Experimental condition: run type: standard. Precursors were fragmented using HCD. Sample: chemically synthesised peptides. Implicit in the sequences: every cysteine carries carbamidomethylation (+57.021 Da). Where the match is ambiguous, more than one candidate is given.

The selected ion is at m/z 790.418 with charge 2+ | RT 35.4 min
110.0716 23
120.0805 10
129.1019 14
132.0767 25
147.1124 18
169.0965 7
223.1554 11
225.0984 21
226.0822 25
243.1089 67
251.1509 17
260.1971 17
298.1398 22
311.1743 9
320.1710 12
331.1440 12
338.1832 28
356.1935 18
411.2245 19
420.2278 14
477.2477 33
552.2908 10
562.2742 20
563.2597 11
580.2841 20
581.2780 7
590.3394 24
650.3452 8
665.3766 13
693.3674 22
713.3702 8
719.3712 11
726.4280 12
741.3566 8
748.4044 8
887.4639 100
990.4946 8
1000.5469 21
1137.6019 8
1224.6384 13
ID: NQISHLPAEIGCLK (99%)
Modified residues: only the fixed ones
Formula: C68H114N20O21S
Monoisotopic mass: 1578.8188 Da
Bonds covered: 11 of 13
Residues whose order the peaks leave open: N1-Q2, P7-A8
Labelled peaks:
110.0716 23 H immonium
120.0805 10 unknown
129.1019 14 y1-H2O
132.0767 25 unknown
147.1124 18 y1
169.0965 7 int(PA)
223.1554 11 int(HL-CO)
225.0984 21 b2-H2O
226.0822 25 b2-NH3
243.1089 67 b2
251.1509 17 int(HL)
260.1971 17 y2
298.1398 22 int(PAE)
311.1743 9 unknown
320.1710 12 unknown
331.1440 12 int(IGC)
338.1832 28 b3-H2O
356.1935 18 b3
411.2245 19 int(LPAE)
420.2278 14 y3
477.2477 33 y4
552.2908 10 b10++
562.2742 20 b5-H2O
563.2597 11 b5-NH3
580.2841 20 b5
581.2780 7 unknown
590.3394 24 y5
650.3452 8 unknown
665.3766 13 a6
693.3674 22 b6
713.3702 8 unknown
719.3712 11 y6
726.4280 12 unknown
741.3566 8 unknown
748.4044 8 unknown
887.4639 100 y8
990.4946 8 b9
1000.5469 21 y9
1137.6019 8 y10
1224.6384 13 y11